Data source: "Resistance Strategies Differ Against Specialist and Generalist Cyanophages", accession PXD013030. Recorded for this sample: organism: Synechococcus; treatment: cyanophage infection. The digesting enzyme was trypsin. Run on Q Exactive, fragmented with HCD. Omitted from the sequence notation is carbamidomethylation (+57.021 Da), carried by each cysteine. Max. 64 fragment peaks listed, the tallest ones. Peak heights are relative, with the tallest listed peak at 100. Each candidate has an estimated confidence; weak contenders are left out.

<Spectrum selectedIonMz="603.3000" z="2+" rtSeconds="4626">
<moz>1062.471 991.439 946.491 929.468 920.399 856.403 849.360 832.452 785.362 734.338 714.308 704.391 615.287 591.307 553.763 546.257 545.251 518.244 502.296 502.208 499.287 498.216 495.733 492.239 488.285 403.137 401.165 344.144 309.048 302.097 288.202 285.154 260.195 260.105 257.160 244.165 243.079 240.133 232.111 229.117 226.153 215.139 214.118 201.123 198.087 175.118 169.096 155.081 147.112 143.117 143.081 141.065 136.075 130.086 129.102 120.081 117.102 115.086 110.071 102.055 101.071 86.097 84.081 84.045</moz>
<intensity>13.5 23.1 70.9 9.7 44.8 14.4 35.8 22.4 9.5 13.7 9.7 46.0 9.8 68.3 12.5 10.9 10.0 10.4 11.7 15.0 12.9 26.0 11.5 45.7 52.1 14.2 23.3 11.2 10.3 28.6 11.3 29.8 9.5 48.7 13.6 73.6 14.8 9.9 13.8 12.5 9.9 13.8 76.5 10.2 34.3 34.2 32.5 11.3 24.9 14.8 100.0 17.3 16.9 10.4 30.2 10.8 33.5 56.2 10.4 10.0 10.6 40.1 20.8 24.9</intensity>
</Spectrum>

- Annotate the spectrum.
  84.045: E-H2O immonium
86.097: L/I immonium
101.071: Q immonium
102.055: E immonium
175.118: y1+
232.111: a2+
260.105: b2+
403.137: int CNQ
492.239: y4+
502.208: b4+
545.251: y9-NH3++
553.763: y9++
591.307: y5+
615.287: b5+
704.391: y6+
832.452: y7+
929.468: y8-NH3+
946.491: y8+

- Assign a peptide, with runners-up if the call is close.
  VCNQIVSTER, probability 99%
Likely also present: AAAAADDM[Oxidation]DLPK, 2+, precursor 602.78. Ions: b2+ 143.081, y1+ 147.112, b3+ 214.118, y2+ 244.165, b4+ 285.154, y6+ 734.338, y7+ 849.360, y8+ 920.399, y9+ 991.439, y10+ 1062.471